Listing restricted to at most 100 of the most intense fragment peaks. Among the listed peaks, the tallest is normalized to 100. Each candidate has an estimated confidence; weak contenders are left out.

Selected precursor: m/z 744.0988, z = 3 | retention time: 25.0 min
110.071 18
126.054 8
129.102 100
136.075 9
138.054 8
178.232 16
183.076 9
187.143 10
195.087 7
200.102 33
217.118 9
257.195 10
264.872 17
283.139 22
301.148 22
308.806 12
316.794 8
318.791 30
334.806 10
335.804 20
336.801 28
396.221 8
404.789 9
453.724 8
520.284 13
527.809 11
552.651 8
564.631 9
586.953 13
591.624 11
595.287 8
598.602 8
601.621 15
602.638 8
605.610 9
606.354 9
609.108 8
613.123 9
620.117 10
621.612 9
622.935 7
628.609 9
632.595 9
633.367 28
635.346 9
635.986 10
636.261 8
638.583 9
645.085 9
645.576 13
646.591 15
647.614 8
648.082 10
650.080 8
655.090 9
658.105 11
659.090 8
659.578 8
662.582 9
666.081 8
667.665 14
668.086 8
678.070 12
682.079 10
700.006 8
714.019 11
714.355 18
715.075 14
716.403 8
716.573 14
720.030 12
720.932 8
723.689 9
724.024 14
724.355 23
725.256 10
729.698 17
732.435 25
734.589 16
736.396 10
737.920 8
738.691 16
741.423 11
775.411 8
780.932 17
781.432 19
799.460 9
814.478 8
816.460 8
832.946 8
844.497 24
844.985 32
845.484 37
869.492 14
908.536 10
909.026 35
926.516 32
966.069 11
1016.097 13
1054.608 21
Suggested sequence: AQTIKKSFSGKKGHVLFRPT
Confidence: 0.99
PTMs: none; Precursor error: -0.0 ppm; Intensity explained: 31%; Backbone bonds with an ion: 12 of 19; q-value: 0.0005; Protein's organism: Homo sapiens; Order not shown by the fragments: A1-Q2, S7-K11, F17-R18, P19-T20
Fragment matches:
  845.48 y(15)++ isotope
  909.03 y(16)++
  200.10 b(2)
  844.99 y(15)++
  926.52 y(8)
  633.37 y(5)
  732.44 y(6)
  301.15 b(3)
  283.14 b(3)-H2O
  1054.61 y(9)
  781.43 y(14)++ isotope
  110.07 imm(H)
  780.93 y(14)++
  869.49 y(7)
  520.28 y(4)
  1016.10 y(18)++
  527.81 y(9)++
  799.46 b(15)++
  183.08 b(2)-NH3
  217.12 y(2)
  396.22 b(4)-H2O

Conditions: organism=Homo sapiens. Recorded for this sample: material: tumor tissue; clinical group: clear cell renal cell carcinoma; extract: HLA class II peptides (Tü39 and L243 immunoprecipitation). No protease digestion was performed before the peptides were measured. Acquisition details: instrument LTQ Orbitrap, fragmentation HCD.